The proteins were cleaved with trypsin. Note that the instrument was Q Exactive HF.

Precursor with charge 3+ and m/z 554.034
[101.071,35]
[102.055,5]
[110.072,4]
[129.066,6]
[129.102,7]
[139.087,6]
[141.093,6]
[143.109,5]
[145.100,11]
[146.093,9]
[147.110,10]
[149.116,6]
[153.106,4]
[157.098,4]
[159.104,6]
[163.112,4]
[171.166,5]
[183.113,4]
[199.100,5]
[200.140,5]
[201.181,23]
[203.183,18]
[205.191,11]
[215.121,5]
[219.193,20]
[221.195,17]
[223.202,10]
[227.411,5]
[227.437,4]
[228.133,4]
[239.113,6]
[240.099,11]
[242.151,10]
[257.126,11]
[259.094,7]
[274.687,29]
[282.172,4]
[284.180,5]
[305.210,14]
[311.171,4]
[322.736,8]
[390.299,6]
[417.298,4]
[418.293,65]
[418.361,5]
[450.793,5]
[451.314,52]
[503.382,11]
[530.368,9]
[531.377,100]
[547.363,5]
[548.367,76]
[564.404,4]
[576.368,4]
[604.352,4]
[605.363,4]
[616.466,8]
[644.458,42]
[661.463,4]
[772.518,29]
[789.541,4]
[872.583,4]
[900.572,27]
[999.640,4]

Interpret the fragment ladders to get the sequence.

The neutral mass of the precursor (m/z 554.034, 3+) is 1659.080 Da.

We read the b series from the N-terminus, starting from a proton (1.007):
b1 418.293: +417.286 = L/I with the terminal +304.21
b2 531.377: +113.084 = L/I
b3 644.458: +113.081 = L/I
b4 772.518: +128.060 = Q
b5 900.572: +128.054 = Q
b6 999.640: +99.068 = V
Gap between the last b ion and the whole peptide (MH+, less water): 642.44 = an open gap

Result: [iTRAQ8plex]-LLLQQV<642.44>, incomplete where a mass is shown. L stands for leucine or isoleucine, which have the same mass.

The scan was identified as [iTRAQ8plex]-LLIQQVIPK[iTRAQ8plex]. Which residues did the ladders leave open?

- IPK[iTRAQ8plex]: calculated 642.437, observed 642.44
Total: 1659.091 Da calculated, 1659.080 Da from the precursor.

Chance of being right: 99%
Fragment assignments: 531.377 [b2]; 548.367 [y2]; 418.293 [b1]; 451.314 [y1]; 644.458 [b3]; 101.071 [immonium Q]; 274.687 [y2(2+)]; 772.518 [b4]; 900.572 [b5]; 305.210 [cleaved tag]; 503.382 [a2]; 616.466 [a3]; 390.299 [a1]; 228.133 [QV internal]; 872.583 [a5]; 999.640 [b6]